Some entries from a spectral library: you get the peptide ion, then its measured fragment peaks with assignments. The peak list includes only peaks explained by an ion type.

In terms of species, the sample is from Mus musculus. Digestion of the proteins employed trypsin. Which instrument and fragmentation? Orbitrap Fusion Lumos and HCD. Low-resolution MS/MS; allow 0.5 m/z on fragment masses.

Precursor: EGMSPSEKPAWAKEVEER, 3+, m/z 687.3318
157.05 -> 4.75 y1-H2O
187.12 -> 8.89 b2
300.23 -> 13.12 b3-H2O
304.23 -> 8.30 y2
387.13 -> 6.64 b4-H2O
395.31 -> 6.20 y6 2+
431.05 -> 26.83 y7 2+
532.04 -> 8.01 y4
552.72 -> 22.80 y14 3+
581.76 -> 37.15 y15 3+
607.97 -> 13.58 y10 2+
661.22 -> 12.42 y5
681.53 -> 100.00 precursor-H2O 3+
779.88 -> 6.17 y13 2+
828.66 -> 70.94 y14 2+
872.17 -> 29.74 y15 2+
966.01 -> 9.21 y17 2+
1046.51 -> 2.22 y8
1214.78 -> 5.11 y10
1215.76 -> 3.59 y10 13C
Probability correct: 99%